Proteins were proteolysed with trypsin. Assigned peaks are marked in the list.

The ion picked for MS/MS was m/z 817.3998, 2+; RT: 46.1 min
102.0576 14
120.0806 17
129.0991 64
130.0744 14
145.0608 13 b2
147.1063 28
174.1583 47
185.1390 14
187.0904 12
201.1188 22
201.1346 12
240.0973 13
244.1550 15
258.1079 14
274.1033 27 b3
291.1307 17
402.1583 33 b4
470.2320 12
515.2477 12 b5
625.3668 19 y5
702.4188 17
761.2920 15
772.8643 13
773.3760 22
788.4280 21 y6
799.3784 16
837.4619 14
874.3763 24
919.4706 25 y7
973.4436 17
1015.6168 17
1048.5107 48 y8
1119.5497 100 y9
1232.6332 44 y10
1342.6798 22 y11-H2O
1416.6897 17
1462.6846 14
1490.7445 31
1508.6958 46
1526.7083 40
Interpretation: SGEQLAEMYHELVK (high)
Theoretical neutral mass: 1632.7818 Da
Error: +2.0 ppm
Share of listed intensity explained: 37%
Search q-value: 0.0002
Peptide ends: one end was not made by the enzyme
Order not shown by the fragments: S1-G2, H10-K14